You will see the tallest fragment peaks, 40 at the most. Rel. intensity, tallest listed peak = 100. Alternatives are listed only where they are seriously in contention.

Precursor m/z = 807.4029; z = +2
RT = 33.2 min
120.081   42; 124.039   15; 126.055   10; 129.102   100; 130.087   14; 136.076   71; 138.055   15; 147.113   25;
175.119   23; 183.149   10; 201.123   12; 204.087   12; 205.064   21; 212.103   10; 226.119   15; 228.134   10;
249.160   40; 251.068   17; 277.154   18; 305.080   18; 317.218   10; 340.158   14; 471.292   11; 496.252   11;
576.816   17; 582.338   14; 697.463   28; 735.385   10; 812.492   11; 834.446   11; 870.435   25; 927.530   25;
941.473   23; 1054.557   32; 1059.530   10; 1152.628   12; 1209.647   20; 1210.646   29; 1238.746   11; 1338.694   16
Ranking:
1. GM[+15.9949]AGAGVLAGFDEFKK: fairly high, 90%
Modified residues: oxidation on M2 | Elemental formula: C72H112N18O22S | Share of listed intensity explained: 43% | Bond coverage: 7 of 15
Interpreted peaks:
129.10: y1-H2O
120.08: immonium F
1054.56: y9
1210.65: y11
147.11: y1
870.44: y7
941.47: y8
205.06: b2
1338.69: y13
130.09: y1-NH3
496.25: b7-CH4SO
212.10: b3-CH4SO
228.13: int. AGV

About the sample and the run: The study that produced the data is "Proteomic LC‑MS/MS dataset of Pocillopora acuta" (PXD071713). Sample organism: Pocillopora acuta. Conditions of this sample: material: whole larvae (pool of 10); time: planula larva. Peptides were generated by digestion with trypsin. Fragment spectra were generated by HCD and measured on Q Exactive HF.